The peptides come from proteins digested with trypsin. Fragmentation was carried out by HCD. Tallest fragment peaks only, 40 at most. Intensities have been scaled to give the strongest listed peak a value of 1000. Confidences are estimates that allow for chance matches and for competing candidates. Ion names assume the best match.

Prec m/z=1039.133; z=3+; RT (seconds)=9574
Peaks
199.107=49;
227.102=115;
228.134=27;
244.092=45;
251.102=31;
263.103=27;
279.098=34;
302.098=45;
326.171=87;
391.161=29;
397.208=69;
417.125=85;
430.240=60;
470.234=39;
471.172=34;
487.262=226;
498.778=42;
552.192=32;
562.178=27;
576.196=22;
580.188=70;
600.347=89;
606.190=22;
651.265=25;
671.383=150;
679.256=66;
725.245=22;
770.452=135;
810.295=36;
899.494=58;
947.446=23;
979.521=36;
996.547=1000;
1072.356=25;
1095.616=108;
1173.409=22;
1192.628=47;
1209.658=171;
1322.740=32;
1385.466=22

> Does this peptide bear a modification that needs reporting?
Yes. What should be reported: oxidation on M8.

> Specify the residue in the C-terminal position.
Arginine [R].

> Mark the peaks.
m/z 430.240: y4
m/z 487.262: y5 +G
m/z 600.347: y6 +I
m/z 671.383: y7 +A
m/z 770.452: y8 +V
m/z 899.494: y9 +E
m/z 996.547: y10 +P
m/z 498.778: y10^2
m/z 1095.616: y11 +V
m/z 1209.658: y12 +N
m/z 1322.740: y13 +I
m/z 302.098: b3 +DGE
m/z 417.125: b4 +D
m/z 580.188: b5 +Y
m/z 679.256: b6 +V
m/z 810.295: b7 +M
m/z 1072.356: b9 +M[+15.9949]D
m/z 1173.409: b10 +T
m/z 470.234: y5-NH3
m/z 979.521: y10-NH3
m/z 1192.628: y12-NH3
m/z 562.178: b5-H2O
m/z 552.192: a5
m/z 651.265: a6
m/z 199.107: int. PE-CO
m/z 227.102: int. PE
m/z 228.134: int. IN
m/z 244.092: int. DQ
m/z 251.102: int. DY-CO
m/z 263.103: int. FD
m/z 279.098: int. DY
m/z 326.171: int. VPE
m/z 391.161: int. FDQ
m/z 397.208: int. PEVA

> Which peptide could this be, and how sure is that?
1) DGEDYVMM[+15.9949]DTETFDQINVPEVAIGPASR (confidence 0.90)
2) DGEDYVM[+15.9949]MDTETFDQINVPEVAIGPASR (confidence 0.05)

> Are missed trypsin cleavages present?
None present.

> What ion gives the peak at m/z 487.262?
The signal at m/z 487.262 corresponds to y5, namely the last 5 residues (GPASR), charge 1+.

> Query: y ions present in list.
y4, y5, y6, y7, y8, y9, y10, y11, y12 and y13.

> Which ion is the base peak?
Identity of m/z 996.547: y10 - the last 10 residues (PEVAIGPASR), charge 1+.